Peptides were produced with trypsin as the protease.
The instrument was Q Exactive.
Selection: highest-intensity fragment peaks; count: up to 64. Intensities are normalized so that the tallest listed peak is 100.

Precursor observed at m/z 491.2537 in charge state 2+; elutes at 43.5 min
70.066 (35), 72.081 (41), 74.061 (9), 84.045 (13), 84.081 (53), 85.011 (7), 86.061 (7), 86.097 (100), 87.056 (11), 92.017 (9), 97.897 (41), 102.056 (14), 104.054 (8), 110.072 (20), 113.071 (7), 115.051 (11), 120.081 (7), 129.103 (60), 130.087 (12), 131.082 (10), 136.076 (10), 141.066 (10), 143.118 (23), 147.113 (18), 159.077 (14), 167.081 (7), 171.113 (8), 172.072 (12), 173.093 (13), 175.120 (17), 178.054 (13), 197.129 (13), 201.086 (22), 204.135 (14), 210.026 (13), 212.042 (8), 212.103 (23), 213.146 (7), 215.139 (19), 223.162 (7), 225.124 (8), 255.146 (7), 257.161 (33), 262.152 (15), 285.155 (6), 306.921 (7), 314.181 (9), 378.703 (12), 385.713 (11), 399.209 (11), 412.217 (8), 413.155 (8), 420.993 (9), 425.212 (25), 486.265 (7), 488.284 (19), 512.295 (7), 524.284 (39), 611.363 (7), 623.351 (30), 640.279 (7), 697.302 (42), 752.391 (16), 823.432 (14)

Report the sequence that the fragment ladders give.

The precursor has m/z 491.2537 and charge 2+, which gives a neutral mass of 980.493 Da.

From the C-terminus, the y series, with water plus one proton (19.018) as its origin:
y1 175.120: +156.102 = R
y2 262.152: +87.032 = S
y3 425.212: +163.060 = Y
y4 524.284: +99.072 = V
y5 623.351: +99.067 = V
y6 752.391: +129.040 = E
y7 823.432: +71.041 = A
Gap between the last y ion and the whole peptide (MH+): 158.07 = a gap that may be A + S, or G + T (this step gives no order)

From these steps alone: [158.07]AEVVYSR.

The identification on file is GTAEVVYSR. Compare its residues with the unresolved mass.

GT accounts for the 158.07 gap (calc. 158.069).
The peptide's calculated mass is 980.493 Da.

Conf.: confident
Interpreted peaks:
175.120 y1 +R
262.152 y2 +S
425.212 y3 +Y
524.284 y4 +V
623.351 y5 +V
752.391 y6 +E
823.432 y7 +A
412.217 y7²⁺
159.077 b2 +GT
141.066 b2-H2O
212.103 b3-H2O
131.082 a2
72.081 imm. V
74.061 imm. T
84.045 imm. E-H2O
102.056 imm. E
136.076 imm. Y